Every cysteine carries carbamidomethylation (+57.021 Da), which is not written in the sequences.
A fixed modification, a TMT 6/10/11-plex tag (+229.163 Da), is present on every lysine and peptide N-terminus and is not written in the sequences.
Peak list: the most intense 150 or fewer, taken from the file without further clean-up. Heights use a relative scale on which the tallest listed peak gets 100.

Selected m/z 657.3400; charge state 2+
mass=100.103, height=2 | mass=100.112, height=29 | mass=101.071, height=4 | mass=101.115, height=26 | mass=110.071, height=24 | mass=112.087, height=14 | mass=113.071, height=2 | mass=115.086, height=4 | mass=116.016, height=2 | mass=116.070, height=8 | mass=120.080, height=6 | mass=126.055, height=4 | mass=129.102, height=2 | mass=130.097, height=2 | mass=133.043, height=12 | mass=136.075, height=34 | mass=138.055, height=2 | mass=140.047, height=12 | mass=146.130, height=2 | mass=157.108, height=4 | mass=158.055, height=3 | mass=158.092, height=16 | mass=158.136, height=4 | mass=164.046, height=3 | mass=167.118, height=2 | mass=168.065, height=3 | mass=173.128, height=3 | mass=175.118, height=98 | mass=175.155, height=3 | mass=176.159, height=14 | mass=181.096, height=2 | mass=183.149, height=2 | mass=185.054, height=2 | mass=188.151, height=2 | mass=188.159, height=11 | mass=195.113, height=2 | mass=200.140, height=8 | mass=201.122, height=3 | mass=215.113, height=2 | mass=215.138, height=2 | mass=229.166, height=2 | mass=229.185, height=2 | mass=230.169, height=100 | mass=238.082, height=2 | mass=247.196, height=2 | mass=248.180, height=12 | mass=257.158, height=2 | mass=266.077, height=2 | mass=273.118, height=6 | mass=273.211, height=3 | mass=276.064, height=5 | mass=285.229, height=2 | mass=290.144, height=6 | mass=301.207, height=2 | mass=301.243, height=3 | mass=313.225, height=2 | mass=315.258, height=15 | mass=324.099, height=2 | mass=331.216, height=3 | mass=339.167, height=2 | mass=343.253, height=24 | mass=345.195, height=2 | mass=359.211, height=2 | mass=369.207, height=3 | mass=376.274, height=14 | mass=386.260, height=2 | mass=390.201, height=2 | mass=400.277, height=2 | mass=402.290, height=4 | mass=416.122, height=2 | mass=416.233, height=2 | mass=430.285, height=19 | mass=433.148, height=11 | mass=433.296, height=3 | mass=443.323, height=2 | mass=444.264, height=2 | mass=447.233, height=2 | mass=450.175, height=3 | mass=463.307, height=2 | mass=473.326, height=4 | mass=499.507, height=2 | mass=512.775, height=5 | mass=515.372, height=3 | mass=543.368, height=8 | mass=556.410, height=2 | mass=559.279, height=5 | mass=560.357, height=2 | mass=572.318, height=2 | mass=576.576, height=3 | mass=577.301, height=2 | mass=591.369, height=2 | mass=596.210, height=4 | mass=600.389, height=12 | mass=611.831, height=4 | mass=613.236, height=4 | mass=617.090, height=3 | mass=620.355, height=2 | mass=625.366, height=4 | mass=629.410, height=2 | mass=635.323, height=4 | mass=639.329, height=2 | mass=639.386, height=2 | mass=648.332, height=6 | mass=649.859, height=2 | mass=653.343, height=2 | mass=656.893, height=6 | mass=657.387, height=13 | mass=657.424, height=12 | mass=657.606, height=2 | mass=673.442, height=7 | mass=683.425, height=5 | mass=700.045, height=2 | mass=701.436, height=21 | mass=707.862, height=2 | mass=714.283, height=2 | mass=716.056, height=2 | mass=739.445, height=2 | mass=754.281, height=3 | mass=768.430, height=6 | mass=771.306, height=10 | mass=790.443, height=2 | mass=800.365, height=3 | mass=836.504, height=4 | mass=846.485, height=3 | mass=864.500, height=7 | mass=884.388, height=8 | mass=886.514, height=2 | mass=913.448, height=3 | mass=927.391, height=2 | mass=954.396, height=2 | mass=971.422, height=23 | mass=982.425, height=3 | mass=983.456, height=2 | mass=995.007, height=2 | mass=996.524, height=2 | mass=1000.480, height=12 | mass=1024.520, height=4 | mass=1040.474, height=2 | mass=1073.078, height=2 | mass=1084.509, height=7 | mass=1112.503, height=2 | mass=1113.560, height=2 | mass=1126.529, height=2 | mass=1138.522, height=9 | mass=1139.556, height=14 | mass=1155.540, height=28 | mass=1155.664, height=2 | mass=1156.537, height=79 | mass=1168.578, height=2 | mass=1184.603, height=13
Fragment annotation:
| m/z | ion |
|---|---|
| 175.118 | y(1) |
| 290.144 | y(2) |
| 450.175 | y(3) |
| 613.236 | y(4) |
| 714.283 | y(5) |
| 771.306 | y(6) |
| 884.388 | y(7) |
| 971.422 | y(8) |
| 343.253 | b(1) |
| 430.285 | b(2) |
| 543.368 | b(3) |
| 600.389 | b(4) |
| 701.436 | b(5) |
| 864.500 | b(6) |
| 1024.520 | b(7) |
| 1139.556 | b(8) |
| 157.108 | y(1)-H2O |
| 158.092 | y(1)-NH3 |
| 273.118 | y(2)-NH3 |
| 433.148 | y(3)-NH3 |
| 596.210 | y(4)-NH3 |
| 754.281 | y(6)-NH3 |
| 954.396 | y(8)-NH3 |
| 683.425 | b(5)-H2O |
| 846.485 | b(6)-H2O |
| 315.258 | a(1) |
| 402.290 | a(2) |
| 515.372 | a(3) |
| 673.442 | a(5) |
| 836.504 | a(6) |
| 648.332 | prec-H2O(2+) |
| 112.087 | R-NH3 immonium |
| 133.043 | C(cam) immonium |
| 136.075 | Y immonium |
| 230.169 | intact tag |
Match: LSLGTYCDR 0.99
Formula: C53[13C]4H93N14[15N]O18S | Precursor mass error: +0.5 ppm | Intensity explained: 48% | Bonds covered: 8 of 8 | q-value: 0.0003 | Precursor neutral mass: 1312.665 Da | Stretches of unproven order: none

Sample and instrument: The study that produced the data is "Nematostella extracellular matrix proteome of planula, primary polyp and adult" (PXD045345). Source species: Nematostella vectensis. The protease here was trypsin. MS/MS acquired on Q Exactive.